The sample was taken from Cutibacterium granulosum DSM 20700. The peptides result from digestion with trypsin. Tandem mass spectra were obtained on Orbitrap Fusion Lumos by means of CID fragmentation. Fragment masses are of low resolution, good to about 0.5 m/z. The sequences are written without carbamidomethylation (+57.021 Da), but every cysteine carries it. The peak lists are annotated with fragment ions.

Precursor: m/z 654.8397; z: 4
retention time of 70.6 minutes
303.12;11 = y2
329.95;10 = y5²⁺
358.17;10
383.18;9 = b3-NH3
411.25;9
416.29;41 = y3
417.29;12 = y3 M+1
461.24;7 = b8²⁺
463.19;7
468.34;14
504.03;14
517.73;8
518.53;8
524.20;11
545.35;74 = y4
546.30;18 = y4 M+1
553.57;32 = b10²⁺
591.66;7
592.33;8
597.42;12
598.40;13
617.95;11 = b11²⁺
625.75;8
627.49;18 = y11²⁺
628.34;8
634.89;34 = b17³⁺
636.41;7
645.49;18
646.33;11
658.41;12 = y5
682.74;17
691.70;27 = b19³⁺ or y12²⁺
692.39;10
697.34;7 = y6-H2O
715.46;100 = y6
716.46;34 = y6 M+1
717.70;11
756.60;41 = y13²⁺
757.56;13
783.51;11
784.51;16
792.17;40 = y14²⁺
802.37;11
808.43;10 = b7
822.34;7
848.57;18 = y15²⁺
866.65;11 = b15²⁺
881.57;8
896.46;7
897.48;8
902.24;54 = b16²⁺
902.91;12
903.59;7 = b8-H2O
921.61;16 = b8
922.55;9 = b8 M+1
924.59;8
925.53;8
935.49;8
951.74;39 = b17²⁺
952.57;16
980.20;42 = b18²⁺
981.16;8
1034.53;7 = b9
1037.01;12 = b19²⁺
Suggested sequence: VNWTHAVLLAEEACHAVGLELQR
Certainty: 99%
PTMs: only the fixed ones
Chemical formula: C115H182N34O34S
Share of listed intensity explained: 69%
Backbone bonds with an ion: 13 of 22
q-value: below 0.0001
Order not shown by the fragments: V1-V7, A13-H15, Q22-R23